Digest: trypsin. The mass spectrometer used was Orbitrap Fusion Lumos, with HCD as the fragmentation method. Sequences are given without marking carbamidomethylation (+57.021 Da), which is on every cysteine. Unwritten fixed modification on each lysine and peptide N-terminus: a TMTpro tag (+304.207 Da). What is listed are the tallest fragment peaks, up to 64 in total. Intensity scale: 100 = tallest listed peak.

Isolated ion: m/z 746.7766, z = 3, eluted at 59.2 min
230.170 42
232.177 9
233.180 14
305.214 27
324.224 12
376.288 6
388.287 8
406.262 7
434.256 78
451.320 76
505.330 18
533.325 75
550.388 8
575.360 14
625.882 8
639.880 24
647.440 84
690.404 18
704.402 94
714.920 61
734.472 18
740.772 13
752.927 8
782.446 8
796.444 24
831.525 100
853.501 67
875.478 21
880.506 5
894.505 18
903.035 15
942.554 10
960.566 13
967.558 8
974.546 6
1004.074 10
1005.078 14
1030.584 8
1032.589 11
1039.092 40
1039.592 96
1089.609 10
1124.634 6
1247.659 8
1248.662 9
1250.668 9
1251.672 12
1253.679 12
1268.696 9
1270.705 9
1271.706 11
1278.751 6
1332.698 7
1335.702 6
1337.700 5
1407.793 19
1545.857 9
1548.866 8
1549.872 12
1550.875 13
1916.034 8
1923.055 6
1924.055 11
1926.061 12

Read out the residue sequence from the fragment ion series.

The precursor ion at m/z 746.7766 carries charge 3+, so its neutral mass is 2237.308 Da.

From a start of water plus a proton (19.018), the y ions read from the C-terminal end:
y1 451.320: +432.302 = K(+304.21)
y2 550.388: +99.068 = V
y3 647.440: +97.052 = P
y4 734.472: +87.032 = S
y5 831.525: +97.053 = P
y6 960.566: +129.041 = E
y7 1089.609: +129.043 = E
Intact peptide (MH+) less the final y ion: 1148.71 = residues not identified by this step

The b series goes from the N-terminus, and its starting value is a proton (1.007):
b1 434.256: +433.249 = E with the terminal +304.21
b2 533.325: +99.069 = V
b 1278.751: +745.426 = residues not identified by this step
b 1407.793: +129.042 = E

Across the two ladders, b 533.325 to the complement of y 1089.609: 616.39 = residues not identified by this step

Result: EV<616.39>EEPSPVK, incomplete where a mass is shown.

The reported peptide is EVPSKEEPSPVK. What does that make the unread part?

PSK[+304.2071] accounts for the 616.39 gap (calc. 616.387).
The whole peptide comes to 2237.309 Da, against 2237.308 measured.

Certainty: 99%
Matched peaks:
  831.53 y(5)
  704.40 b(7) 2+
  647.44 y(3)
  434.26 b(1)
  451.32 y(1)
  533.33 b(2)
  853.50 y(10) 2+
  305.21 intact tag
  639.88 b(6) 2+
  796.44 b(9) 2+
  875.48 int. PSKEE
  1407.79 b(7)
  894.51 b(11) 2+
  505.33 a(2)
  734.47 y(4)
  903.04 y(11) 2+
  575.36 b(5) 2+
  740.77 parent-H2O 3+
  960.57 y(6)
  324.22 y(3) 2+
  942.55 y(6)-H2O
  1089.61 y(7)
  752.93 b(8) 2+
  550.39 y(2)
  406.26 a(1)
  1278.75 b(6)